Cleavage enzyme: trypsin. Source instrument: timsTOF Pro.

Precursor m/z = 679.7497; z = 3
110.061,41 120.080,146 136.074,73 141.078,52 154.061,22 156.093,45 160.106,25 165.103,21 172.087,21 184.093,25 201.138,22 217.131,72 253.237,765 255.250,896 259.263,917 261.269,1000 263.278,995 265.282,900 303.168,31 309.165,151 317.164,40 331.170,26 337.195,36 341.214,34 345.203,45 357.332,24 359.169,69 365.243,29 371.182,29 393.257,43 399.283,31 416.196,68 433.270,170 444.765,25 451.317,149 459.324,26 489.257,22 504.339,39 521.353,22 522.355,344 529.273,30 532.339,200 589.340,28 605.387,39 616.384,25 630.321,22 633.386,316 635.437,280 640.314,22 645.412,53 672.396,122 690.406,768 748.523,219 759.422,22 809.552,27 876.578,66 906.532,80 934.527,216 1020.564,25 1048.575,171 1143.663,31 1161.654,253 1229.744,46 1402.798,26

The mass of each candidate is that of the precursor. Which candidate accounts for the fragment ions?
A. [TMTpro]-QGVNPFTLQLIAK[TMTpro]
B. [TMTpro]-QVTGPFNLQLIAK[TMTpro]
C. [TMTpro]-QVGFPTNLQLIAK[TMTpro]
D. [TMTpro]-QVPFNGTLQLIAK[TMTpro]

B fits best. b and y ions matched in the spectrum: 9 for A, 13 for B, 11 for C and 10 for D.

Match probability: 0.99
What each peak is: 451.317 -> y1, 522.355 -> y2, 635.437 -> y3, 748.523 -> y4, 876.578 -> y5, 433.270 -> b1, 532.339 -> b2, 633.386 -> b3, 690.406 -> b4, 934.527 -> b6, 1048.575 -> b7, 1161.654 -> b8, 1402.798 -> b10, 672.396 -> b4-H2O, 504.339 -> a2, 605.387 -> a3, 906.532 -> a6, 359.169 -> internal PFN, 120.080 -> imm(F)